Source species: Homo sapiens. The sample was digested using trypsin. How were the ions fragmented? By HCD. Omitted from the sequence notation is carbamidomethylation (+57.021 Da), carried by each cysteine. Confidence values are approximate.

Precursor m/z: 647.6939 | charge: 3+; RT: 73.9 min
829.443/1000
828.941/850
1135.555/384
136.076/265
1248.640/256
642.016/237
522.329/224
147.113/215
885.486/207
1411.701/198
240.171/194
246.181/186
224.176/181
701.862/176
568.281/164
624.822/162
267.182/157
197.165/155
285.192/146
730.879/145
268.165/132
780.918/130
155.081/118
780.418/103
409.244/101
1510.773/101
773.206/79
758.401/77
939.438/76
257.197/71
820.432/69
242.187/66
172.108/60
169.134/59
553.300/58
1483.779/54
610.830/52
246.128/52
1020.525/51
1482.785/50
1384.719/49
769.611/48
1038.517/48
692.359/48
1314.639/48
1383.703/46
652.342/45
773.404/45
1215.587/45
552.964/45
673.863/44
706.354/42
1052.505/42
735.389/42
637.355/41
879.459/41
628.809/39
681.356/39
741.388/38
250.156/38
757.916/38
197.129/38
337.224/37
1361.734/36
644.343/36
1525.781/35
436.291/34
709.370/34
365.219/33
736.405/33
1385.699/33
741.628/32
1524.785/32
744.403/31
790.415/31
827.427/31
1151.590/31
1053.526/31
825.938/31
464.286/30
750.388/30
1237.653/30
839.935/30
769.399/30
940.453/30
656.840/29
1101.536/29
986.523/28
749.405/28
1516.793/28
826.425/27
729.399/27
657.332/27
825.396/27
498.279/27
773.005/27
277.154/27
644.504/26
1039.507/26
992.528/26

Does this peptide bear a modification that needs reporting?
Yes, this peptide has carbamylation on the N-terminus.

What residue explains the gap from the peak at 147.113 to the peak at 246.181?
Subtraction gives 99.068, which matches the residue mass of valine (V) (99.068).

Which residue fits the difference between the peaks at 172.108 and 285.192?
That is a gap of 113.084, so it matches leucine or isoleucine (L/I) (residue mass 113.084).

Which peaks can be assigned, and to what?
136.076 is imm. Y, 147.113 is y1, 169.134 is internal PV-CO, 172.108 is b1, 197.129 is internal PV, 246.181 is y2, 257.197 is a2, 267.182 is b2-H2O, 268.165 is b2-NH3, 277.154 is internal LY, 285.192 is b2, 365.219 is b3-NH3, 409.244 is y3, 464.286 is b4-NH3, 522.329 is y4, 552.964 is y14+++, 553.300 is y14+++ isotope, 637.355 is y5, 642.016 is parent-NH3+++, 644.343 is b11-NH3++, 673.863 is y11++, 701.862 is b12-NH3++, 730.879 is y12++, 757.916 is b13-H2O++, 758.401 is b13-NH3++, 780.418 is y13++, 780.918 is y13++ isotope, 820.432 is y14-NH3++, 828.941 is y14++, 829.443 is y14++ isotope, 839.935 is b14-NH3++, 885.486 is y15++, 986.523 is y8

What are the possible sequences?
1) (carb)-KLPVNGFRSYVDLYVK | 99%